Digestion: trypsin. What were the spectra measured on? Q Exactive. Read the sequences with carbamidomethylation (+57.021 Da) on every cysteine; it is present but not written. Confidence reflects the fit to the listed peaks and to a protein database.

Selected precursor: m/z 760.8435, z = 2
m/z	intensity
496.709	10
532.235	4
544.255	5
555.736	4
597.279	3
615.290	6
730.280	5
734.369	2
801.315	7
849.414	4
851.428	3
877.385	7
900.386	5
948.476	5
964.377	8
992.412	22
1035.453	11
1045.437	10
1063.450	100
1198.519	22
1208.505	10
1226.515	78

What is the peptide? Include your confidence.
1. YVGHSAFDDAYIY | secure

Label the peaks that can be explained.
  544.255 b5
  615.290 b6
  877.385 b8
  992.412 b9
  496.709 b9^2
  1063.450 b10
  1226.515 b11
  597.279 b6-18
  1045.437 b10-18
  1208.505 b11-18
  1035.453 a10
  1198.519 a11

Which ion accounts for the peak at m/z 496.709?
The signal at m/z 496.709 is annotated b9^2: the first 9 residues (YVGHSAFDD), charge 2+.